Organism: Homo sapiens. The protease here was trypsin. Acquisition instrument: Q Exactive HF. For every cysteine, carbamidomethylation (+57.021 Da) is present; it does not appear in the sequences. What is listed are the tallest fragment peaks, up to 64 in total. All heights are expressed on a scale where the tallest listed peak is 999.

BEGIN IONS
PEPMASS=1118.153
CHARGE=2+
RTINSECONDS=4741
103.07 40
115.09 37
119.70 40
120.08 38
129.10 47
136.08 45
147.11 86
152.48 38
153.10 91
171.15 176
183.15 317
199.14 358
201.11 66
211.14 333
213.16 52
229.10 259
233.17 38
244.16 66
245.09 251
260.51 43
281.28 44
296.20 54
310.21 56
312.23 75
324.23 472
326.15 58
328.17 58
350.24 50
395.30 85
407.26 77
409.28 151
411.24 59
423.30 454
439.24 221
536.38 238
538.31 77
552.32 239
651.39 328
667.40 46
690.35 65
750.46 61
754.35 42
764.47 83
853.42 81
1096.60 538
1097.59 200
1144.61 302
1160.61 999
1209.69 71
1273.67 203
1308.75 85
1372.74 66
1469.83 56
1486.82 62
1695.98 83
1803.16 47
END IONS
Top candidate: VVLPMPILVLPPIVMSM(ox)LEK (55%); alternatively VVLPMPILVLPPIVM(ox)SMLEK (45%)
Peak assignments, assuming the first:
ion	m/z
y1+	147.11
y6+	754.35
y7+	853.42
y10+	1160.61
y11+	1273.67
y12+	1372.74
y15+	1695.98
b2+	199.14
b3+	312.23
b4+	409.28
b7+	750.46
y1-H2O+	129.10
y6-CH4SO+	690.35
y10-CH4SO+	1096.60
y11-CH4SO+	1209.69
a2+	171.15
int. VLP	310.21
int. PIL	324.23
int. PMP	326.15
int. VLPP	407.26
int. PILV	423.30
int. LPMP	439.24
int. PILVL	536.38
int. PPIVM	538.31
int. PMPIL	552.32
int. PMPILV	651.39